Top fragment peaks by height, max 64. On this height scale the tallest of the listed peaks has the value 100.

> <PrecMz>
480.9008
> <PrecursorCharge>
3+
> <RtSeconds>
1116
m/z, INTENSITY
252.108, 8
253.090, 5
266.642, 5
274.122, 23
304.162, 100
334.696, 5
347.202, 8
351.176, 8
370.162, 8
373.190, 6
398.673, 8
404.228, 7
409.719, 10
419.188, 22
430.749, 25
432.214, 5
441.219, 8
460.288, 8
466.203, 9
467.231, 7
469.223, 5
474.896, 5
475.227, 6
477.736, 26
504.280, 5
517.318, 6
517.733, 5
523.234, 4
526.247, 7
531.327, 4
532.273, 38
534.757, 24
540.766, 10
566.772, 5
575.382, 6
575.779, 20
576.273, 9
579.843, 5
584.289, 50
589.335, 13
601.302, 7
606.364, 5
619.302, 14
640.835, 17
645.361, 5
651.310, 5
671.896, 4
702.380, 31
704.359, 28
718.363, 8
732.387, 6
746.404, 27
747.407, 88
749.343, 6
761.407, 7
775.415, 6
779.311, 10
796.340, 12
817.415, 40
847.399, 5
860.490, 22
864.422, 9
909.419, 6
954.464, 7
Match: C(cam)LVNHDGILDER (high)
Molecular formula: C59H97N19O21S
Intensity explained: 51%
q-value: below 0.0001
Protein: Peptidase, S9C (Acylaminoacyl-peptidase) subfamily (MXAN_6601, Q1CY03)
Species: Myxococcus xanthus
Interpreted peaks: {"304.162": "y2", "584.289": "y10++", "532.273": "y4", "702.380": "y6", "477.736": "y8++", "534.757": "y9++", "274.122": "b2", "419.188": "y3", "575.779": "y10-NH3++", "640.835": "y11++", "796.340": "b7", "779.311": "b7-NH3", "466.203": "internal VNHD", "370.162": "b6++", "252.108": "internal NH", "351.176": "internal VNH", "398.673": "b7++", "526.247": "y9-NH3++", "954.464": "y8", "373.190": "b3", "909.419": "b8", "475.227": "precursor-NH3+++", "469.223": "b4-H2O", "474.896": "precursor-H2O+++", "645.361": "y5", "266.642": "y4++"}

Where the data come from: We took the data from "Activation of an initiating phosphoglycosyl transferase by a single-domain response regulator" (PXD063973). Organism of origin: Myxococcus xanthus DK 1622. Sample details: strain: DK1622 background; material: cells. Proteolytic enzyme: trypsin. Recorded with HCD fragmentation (instrument: Orbitrap Exploris 480).